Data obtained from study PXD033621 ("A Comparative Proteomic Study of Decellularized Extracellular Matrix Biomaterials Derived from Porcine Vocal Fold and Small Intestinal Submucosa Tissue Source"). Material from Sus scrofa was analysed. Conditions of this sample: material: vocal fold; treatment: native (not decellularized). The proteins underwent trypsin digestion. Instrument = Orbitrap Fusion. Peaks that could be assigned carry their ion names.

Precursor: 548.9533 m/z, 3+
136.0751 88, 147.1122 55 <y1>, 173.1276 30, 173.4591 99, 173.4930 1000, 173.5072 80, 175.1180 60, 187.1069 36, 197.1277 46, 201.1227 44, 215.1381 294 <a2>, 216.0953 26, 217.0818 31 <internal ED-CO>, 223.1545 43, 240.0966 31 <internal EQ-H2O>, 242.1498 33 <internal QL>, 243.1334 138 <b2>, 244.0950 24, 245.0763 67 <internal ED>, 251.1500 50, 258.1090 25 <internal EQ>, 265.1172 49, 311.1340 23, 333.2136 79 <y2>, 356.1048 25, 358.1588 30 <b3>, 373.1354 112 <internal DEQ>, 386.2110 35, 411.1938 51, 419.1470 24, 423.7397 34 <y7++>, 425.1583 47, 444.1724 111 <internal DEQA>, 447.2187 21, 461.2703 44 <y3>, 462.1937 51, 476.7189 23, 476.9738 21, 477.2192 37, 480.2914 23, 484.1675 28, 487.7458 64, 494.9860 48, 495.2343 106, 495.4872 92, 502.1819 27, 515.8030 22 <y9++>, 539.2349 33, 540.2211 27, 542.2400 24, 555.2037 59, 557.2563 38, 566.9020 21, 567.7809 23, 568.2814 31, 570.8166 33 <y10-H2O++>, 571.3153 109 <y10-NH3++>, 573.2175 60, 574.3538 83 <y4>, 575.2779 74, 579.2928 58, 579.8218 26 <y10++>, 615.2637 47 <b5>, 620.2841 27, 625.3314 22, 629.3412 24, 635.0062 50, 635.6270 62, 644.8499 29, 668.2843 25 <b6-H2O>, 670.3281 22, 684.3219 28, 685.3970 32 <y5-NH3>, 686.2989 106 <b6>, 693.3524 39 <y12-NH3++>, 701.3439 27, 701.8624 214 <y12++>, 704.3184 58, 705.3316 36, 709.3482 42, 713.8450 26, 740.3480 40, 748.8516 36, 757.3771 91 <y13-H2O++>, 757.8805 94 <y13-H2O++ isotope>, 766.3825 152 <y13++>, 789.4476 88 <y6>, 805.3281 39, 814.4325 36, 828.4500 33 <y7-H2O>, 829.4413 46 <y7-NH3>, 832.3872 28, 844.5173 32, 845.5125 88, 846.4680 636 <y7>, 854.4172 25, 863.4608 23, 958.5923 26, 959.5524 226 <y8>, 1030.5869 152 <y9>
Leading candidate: IEDEQALGSQLQK(+58.01)K
Reliability: 70%
Precursor neutral mass: 1643.838 Da